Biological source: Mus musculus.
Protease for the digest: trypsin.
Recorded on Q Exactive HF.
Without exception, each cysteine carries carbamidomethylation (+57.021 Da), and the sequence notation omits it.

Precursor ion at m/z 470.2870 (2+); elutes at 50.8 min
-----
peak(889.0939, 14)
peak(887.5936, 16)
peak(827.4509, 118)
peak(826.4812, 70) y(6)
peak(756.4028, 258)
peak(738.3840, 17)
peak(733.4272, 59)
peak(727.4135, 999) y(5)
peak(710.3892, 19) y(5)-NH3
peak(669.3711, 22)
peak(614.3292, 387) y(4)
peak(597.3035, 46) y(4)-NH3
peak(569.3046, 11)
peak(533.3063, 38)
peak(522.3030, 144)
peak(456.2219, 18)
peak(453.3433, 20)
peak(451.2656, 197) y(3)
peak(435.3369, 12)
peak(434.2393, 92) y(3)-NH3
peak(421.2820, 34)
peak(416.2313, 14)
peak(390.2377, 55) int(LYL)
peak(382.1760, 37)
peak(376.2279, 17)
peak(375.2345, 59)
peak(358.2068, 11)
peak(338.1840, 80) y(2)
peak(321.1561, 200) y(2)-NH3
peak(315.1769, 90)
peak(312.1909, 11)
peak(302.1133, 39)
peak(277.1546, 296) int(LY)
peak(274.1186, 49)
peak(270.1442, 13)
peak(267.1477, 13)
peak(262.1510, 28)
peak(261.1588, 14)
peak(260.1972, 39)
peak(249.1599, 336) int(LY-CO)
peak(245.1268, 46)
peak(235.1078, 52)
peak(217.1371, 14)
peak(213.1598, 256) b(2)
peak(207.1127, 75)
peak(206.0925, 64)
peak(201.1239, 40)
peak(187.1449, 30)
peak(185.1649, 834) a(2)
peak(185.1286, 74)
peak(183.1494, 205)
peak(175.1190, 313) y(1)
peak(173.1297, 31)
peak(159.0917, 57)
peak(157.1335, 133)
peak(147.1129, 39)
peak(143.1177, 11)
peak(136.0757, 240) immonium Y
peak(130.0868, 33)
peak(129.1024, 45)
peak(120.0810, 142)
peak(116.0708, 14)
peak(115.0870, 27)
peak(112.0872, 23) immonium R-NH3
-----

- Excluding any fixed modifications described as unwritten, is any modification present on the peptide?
  No modifications to list.

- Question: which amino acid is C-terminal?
  R = arginine.

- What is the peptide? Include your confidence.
  LVLYLYR (99%)